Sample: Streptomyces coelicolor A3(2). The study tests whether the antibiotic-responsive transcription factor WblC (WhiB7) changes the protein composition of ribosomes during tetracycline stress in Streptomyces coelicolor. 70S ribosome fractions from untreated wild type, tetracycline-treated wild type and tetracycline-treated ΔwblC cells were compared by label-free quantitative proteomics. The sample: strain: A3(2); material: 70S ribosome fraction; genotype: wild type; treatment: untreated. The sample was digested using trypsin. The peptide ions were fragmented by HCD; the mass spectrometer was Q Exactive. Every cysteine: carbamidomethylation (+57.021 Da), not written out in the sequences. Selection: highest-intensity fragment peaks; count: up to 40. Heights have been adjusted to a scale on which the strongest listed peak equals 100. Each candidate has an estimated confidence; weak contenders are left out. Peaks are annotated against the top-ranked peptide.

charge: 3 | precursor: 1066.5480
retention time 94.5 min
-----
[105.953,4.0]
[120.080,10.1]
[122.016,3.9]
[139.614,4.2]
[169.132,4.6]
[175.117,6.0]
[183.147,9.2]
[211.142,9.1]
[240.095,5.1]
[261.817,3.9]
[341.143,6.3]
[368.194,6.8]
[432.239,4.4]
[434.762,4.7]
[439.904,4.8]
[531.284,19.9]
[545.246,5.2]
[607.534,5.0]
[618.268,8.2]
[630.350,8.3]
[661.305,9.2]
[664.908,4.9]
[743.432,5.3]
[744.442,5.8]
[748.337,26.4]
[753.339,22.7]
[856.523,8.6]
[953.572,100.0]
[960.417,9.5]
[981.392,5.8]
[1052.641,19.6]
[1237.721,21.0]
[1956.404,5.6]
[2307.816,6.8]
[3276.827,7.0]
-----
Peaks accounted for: 953.572 = y9+ | 748.337 = b8+ | 753.339 = b15++ | 1237.721 = y12+ | 531.284 = y5+ | 1052.641 = y10+ | 120.080 = imm. F | 960.417 = b10+ | 183.147 = PL-CO internal | 661.305 = b7+ | 211.142 = PL internal | 856.523 = y8+ | 630.350 = y6+ | 618.268 = b12++ | 341.143 = PDQ internal | 175.117 = y1+ | 743.432 = y7+
Candidate: RAASSGMSPDQFAQAVVEQGQVPLLVGEVAR [probable, 90%]
Molecular formula: C137H225N41O45S
Monoisotopic mass: 3196.6299 Da
Precursor error: -2.4 ppm
Bond coverage: 13 of 30
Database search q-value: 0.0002
Precursor neutral mass: 3196.622 Da